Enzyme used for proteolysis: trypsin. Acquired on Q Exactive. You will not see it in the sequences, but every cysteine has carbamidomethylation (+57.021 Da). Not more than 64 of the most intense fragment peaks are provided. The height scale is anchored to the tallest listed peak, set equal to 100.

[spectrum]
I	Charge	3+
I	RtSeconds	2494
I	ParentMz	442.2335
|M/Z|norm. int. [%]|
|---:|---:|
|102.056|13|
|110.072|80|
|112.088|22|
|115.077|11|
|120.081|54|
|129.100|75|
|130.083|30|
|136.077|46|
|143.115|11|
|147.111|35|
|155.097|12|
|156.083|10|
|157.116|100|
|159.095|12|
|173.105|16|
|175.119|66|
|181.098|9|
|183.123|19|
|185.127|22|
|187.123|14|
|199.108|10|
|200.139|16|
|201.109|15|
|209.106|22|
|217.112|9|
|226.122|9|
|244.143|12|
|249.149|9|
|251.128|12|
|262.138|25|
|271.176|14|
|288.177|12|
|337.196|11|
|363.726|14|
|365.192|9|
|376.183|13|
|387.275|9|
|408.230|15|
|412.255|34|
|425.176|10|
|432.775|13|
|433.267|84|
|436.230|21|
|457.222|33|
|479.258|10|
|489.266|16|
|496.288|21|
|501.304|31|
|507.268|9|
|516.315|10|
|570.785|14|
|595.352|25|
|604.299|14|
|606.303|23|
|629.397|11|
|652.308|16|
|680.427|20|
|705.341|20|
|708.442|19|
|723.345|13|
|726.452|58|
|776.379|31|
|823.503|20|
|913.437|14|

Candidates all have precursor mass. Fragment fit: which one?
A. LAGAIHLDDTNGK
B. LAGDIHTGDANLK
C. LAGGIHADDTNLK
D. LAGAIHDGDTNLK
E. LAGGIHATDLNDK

E, i.e. LAGGIHATDLNDK. For the b and y ions, the match counts are 4 for A, 4 for B, 9 for C, 4 for D and 13 for E.

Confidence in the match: 99%
Labelled peaks: imm H (110.072) | y1 (147.111) | b2 (185.127) | y2 (262.138) | internal GGIH (365.192) | y3 (376.183) | b5 (412.255) | internal HATD (425.176) | precursor-H2O^3+ (436.230) | y8^2+ (457.222) | y4 (489.266) | y11^2+ (570.785) | y5 (604.299) | y12^2+ (606.303) | y6 (705.341) | y7 (776.379) | y8 (913.437)